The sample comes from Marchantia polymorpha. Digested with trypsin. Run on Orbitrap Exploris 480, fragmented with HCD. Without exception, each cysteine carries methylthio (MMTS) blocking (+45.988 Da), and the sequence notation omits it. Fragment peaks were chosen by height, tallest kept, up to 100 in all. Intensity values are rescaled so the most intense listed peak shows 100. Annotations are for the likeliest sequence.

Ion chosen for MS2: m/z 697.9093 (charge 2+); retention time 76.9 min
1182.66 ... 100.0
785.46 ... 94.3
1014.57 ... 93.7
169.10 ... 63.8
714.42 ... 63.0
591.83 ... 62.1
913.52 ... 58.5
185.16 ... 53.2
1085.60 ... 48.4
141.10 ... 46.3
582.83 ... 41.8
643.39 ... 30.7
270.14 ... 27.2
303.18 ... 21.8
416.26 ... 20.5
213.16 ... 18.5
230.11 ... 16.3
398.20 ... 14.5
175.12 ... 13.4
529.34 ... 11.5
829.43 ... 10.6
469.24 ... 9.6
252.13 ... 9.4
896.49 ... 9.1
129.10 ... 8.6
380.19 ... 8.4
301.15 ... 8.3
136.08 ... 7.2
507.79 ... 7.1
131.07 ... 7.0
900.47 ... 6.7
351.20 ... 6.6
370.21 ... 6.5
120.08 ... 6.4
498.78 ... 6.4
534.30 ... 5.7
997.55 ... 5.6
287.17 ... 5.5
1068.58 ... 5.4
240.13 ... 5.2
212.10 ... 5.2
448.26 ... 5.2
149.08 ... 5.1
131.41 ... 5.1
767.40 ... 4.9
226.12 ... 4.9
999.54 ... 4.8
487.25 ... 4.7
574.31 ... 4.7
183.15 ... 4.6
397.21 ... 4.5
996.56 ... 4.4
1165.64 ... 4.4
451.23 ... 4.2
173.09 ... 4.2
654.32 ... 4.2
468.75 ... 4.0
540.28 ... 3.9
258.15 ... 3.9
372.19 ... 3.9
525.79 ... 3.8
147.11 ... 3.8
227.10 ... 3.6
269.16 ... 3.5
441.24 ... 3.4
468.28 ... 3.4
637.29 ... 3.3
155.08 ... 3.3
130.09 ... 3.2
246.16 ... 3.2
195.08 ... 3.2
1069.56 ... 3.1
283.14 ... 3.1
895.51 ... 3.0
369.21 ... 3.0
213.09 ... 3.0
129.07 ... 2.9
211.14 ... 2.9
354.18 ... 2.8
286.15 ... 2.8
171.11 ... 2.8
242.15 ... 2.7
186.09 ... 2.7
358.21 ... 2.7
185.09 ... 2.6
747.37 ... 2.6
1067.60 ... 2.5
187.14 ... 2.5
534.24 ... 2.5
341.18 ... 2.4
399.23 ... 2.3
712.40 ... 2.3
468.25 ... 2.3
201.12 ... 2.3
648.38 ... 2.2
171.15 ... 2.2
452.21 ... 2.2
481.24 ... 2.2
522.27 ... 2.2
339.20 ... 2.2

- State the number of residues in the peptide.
  Residue count: 14.

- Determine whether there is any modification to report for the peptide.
  No modifications to list.

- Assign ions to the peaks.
  175.12 -> y1 +R, 246.16 -> y2 +A, 303.18 -> y3 +G, 416.26 -> y4 +L, 529.34 -> y5 +I, 643.39 -> y6 +N, 714.42 -> y7 +A, 785.46 -> y8 +A, 913.52 -> y9 +Q, 1014.57 -> y10 +T, 507.79 -> y10++, 1085.60 -> y11 +A, 1182.66 -> y12 +P, 591.83 -> y12++, 648.38 -> y13++ +I, 213.16 -> b2 +VI, 286.15 -> y3-NH3, 399.23 -> y4-NH3, 896.49 -> y9-NH3, 996.56 -> y10-H2O, 997.55 -> y10-NH3, 498.78 -> y10-H2O++, 1067.60 -> y11-H2O, 1068.58 -> y11-NH3, 534.30 -> y11-H2O++, 1165.64 -> y12-NH3, 582.83 -> y12-H2O++, 185.16 -> a2, 129.07 -> int. GA, 141.10 -> int. PA-CO, 155.08 -> int. AT-H2O, 169.10 -> int. PA, 171.11 -> int. LG, 173.09 -> int. AT, 183.15 -> int. IP-CO, 186.09 -> int. AN, 211.14 -> int. IP, 212.10 -> int. TQ-H2O, 230.11 -> int. TQ, 242.15 -> int. LGA, 252.13 -> int. PAT-H2O, 270.14 -> int. PAT, 283.14 -> int. ATQ-H2O, 301.15 -> int. ATQ, 370.21 -> int. AANI, 372.19 -> int. ATQA, 398.20 -> int. PATQ, 469.24 -> int. PATQA, 540.28 -> int. PATQAA

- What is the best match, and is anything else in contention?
  VIPATQAANILGAR - secure